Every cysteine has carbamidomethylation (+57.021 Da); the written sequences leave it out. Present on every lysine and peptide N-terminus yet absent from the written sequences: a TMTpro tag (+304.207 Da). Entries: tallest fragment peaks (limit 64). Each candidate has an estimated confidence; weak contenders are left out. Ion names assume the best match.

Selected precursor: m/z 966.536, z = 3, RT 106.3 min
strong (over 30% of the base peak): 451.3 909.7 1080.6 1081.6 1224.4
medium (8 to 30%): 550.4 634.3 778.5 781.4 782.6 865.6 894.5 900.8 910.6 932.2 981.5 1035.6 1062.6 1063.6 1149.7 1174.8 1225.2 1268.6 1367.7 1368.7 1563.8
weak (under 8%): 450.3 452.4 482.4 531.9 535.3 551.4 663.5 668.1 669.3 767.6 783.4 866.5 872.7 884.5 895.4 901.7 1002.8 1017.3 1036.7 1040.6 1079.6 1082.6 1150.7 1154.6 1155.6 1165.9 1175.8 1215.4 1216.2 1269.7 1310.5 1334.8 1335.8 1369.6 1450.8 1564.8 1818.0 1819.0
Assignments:
* 451.3 = y1
* 550.4 = y2
* 663.5 = y3
* 778.5 = y4
* 865.6 = y5
* 1035.6 = y7
* 1149.7 = y8
* 1334.8 = y10
* 668.1 = y10 2+
* 1818.0 = y14
* 909.7 = y14 2+
* 1002.8 = y16 2+
* 535.3 = b2
* 634.3 = b3
* 781.4 = b4
* 894.5 = b5
* 981.5 = b6
* 1080.6 = b7
* 1450.8 = b10
* 1563.8 = b11
* 932.2 = b14 2+
* 1017.3 = b16 2+
* 1174.8 = b19 2+
* 1224.4 = b20 2+
* 1062.6 = b7-H2O
* 900.8 = y14-H2O 2+ or y14-NH3 2+
* 452.4 = y1 isotope
* 551.4 = y2 isotope
* 866.5 = y5 isotope
* 895.4 = b5 isotope
* 1036.7 = y7 isotope
* 1063.6 = b7-H2O isotope
* 1081.6 = b7 isotope
* 1150.7 = y8 isotope
* 1335.8 = y10 isotope
* 1564.8 = b11 isotope
* 1819.0 = y14 isotope
Proposed sequence: DDVFLSVPCILGQNGISDLVK, 99%
Theoretical neutral mass: 2896.5865 Da; Share of listed intensity explained: 76%; Bond coverage: 15 of 20; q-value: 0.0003; Protein's organism: Homo sapiens; Measured neutral mass: 2896.586 Da

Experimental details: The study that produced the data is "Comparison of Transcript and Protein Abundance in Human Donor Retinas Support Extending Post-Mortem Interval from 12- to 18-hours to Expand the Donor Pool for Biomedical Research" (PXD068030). The sample originates from Homo sapiens. Sample conditions: material: retina (macular punch inferior to fovea); mixed in multiplex: post-mortem interval 12 h and 18 h, 7 donors; fraction: high pH fraction 32% acetonitrile. The proteins had been digested by trypsin. The measurements used Orbitrap Eclipse as the mass spectrometer and CID for fragmentation. Fragment tolerance: 0.5 m/z.